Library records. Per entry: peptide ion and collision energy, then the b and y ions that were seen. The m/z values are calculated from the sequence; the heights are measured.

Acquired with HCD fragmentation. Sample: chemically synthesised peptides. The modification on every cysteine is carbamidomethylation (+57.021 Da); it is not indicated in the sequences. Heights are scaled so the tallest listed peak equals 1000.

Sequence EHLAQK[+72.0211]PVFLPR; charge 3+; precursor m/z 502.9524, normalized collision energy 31
	(136.589, 3) (y2^2+)
	(175.119, 80) (y1)
	(266.666, 3) (y4^2+)
	(267.109, 217) (b2)
	(272.172, 168) (y2)
	(364.726, 114) (y6^2+)
	(380.193, 242) (b3)
	(385.256, 118) (y3)
	(390.206, 147) (b6^2+)
	(438.732, 42) (b7^2+)
	(451.230, 188) (b4)
	(464.784, 19) (y7^2+)
	(488.267, 4) (b8^2+)
	(532.324, 728) (y4)
	(579.289, 281) (b5)
	(631.393, 239) (y5)
	(689.404, 5) (y11^2+)
	(728.445, 1000) (y6)
	(779.405, 249) (b6)
	(876.457, 2) (b7)
	(928.561, 22) (y7)
	(975.526, 2) (b8)

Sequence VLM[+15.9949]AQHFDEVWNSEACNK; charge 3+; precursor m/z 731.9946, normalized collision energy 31
	(147.113, 248) (y1)
	(213.160, 461) (b2)
	(261.156, 258) (y2)
	(479.726, 16) (b8^2+)
	(544.247, 291) (b9^2+)
	(559.291, 18) (b5)
	(593.782, 64) (b10^2+)
	(696.350, 205) (b6)
	(787.359, 41) (b13^2+)
	(843.418, 100) (b7)
	(887.399, 126) (b15^2+)
	(958.445, 273) (b8)
	(1087.488, 1000) (b9)
	(1107.489, 45) (y9)
	(1186.556, 750) (b10)
	(1372.635, 87) (b11)

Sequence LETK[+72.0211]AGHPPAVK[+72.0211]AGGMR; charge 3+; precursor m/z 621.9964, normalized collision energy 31
	(175.119, 821) (y1)
	(182.094, 30) (y3^2+)
	(243.134, 516) (b2)
	(246.123, 63) (y5^2+)
	(306.159, 20) (y2)
	(308.171, 17) (b5^2+)
	(344.182, 155) (b3)
	(346.181, 26) (y6^2+)
	(363.181, 102) (y3)
	(405.211, 93) (b7^2+)
	(420.202, 295) (y4)
	(479.761, 11) (y9^2+)
	(491.239, 354) (y5)
	(528.287, 836) (y10^2+)
	(596.816, 40) (y11^2+)
	(625.327, 95) (y12^2+)
	(660.846, 259) (y13^2+)
	(687.375, 38) (b12^2+)
	(691.356, 254) (y6)
	(760.904, 109) (y14^2+)
	(779.915, 34) (b15^2+)
	(790.424, 268) (y7)
	(809.415, 59) (b7)
	(811.428, 1000) (y15^2+)
	(861.461, 125) (y8)
	(875.949, 257) (y16^2+)
	(906.468, 18) (b8)
	(958.514, 197) (y9)
	(1055.567, 845) (y10)
	(1074.558, 33) (b10)
	(1249.647, 15) (y12)
	(1320.684, 6) (y13)

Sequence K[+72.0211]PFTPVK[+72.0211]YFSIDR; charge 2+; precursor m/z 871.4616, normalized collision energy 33
	(175.119, 325) (y1)
	(290.146, 23) (y2)
	(298.176, 141) (b2)
	(403.230, 28) (y3)
	(445.245, 322) (b3)
	(490.262, 46) (y4)
	(500.759, 16) (y7^2+)
	(546.292, 100) (b4)
	(598.819, 99) (y9^2+)
	(637.330, 53) (y5)
	(649.343, 37) (y10^2+)
	(742.413, 20) (b6)
	(771.404, 41) (y12^2+)
	(800.394, 117) (y6)
	(1000.510, 181) (y7)
	(1099.578, 81) (y8)
	(1196.631, 1000) (y9)
	(1297.679, 247) (y10)
	(1444.747, 256) (y11)
	(1541.800, 160) (y12)